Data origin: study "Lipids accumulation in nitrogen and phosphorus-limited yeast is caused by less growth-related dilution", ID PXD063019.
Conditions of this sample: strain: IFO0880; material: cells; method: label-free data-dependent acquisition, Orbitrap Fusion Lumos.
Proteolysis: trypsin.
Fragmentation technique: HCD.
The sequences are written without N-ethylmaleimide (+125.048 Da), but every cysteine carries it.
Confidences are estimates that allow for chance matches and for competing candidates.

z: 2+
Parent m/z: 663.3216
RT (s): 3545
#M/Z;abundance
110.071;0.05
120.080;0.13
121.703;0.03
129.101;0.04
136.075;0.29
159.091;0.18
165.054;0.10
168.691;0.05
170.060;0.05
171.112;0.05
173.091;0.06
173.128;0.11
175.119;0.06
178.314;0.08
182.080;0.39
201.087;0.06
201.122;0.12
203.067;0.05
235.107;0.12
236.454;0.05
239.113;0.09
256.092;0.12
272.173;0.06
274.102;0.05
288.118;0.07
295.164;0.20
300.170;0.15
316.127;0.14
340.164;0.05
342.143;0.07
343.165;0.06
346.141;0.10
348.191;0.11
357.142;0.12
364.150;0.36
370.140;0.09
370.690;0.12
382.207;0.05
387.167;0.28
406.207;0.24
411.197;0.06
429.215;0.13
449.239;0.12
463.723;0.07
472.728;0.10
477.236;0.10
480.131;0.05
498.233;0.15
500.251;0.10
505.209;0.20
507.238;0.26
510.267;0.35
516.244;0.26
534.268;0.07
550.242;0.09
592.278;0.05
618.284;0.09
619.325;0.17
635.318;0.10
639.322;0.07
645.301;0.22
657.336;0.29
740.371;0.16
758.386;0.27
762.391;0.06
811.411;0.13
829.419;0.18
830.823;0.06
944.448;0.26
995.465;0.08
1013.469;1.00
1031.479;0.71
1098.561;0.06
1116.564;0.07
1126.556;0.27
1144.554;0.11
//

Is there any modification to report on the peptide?
No, there is none to report.

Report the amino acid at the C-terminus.
Y = tyrosine.

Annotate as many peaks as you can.
m/z 182.08: y1 +Y
m/z 295.16: y2 +L
m/z 239.11: b2 +TH
m/z 340.16: b3 +T
m/z 411.20: b4 +A
m/z 510.27: b5 +V
m/z 657.34: b6 +F
m/z 758.39: b7 +T
m/z 829.42: b8 +A
m/z 944.45: b9 +D
m/z 472.73: b9 2+
m/z 1031.48: b10 +S
m/z 516.24: b10 2+
m/z 1144.55: b11 +L
m/z 639.32: b6-H2O
m/z 740.37: b7-H2O
m/z 370.69: b7-H2O 2+
m/z 811.41: b8-H2O
m/z 406.21: b8-H2O 2+
m/z 463.72: b9-H2O 2+
m/z 1013.47: b10-H2O
m/z 507.24: b10-H2O 2+
m/z 1126.56: b11-H2O
m/z 1116.56: a11
m/z 171.11: int(AV)
m/z 173.09: int(TA)
m/z 173.13: int(SL-CO)
m/z 201.12: int(SL)
m/z 203.07: int(DS)
m/z 256.09: int(ADS-H2O)
m/z 274.10: int(ADS)
m/z 288.12: int(TAD)
m/z 348.19: int(VFT)
m/z 110.07: H immonium
m/z 120.08: F immonium
m/z 136.08: Y immonium

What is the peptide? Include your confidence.
THTAVFTADSLY (firm)

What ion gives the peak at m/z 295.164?
m/z 295.164 is identified as y2, representing the last 2 residues (LY), charge 1+.

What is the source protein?
BY PROTMAP: gi|472581895|gb|EMS19603.1| BTB domain and ankyrin repeat containing protein [Rhodosporidium toruloides NP11] gi|647394941|emb|CDR36176.1| RHTO0S01e15918g1_1 [Rhodosporidium toruloides] (FGENESH: predicted gene_1.729, A0A0K3C7R2, Rhodotorula toruloides), residues 357 to 368 (not unique: other genes encoding it, 1).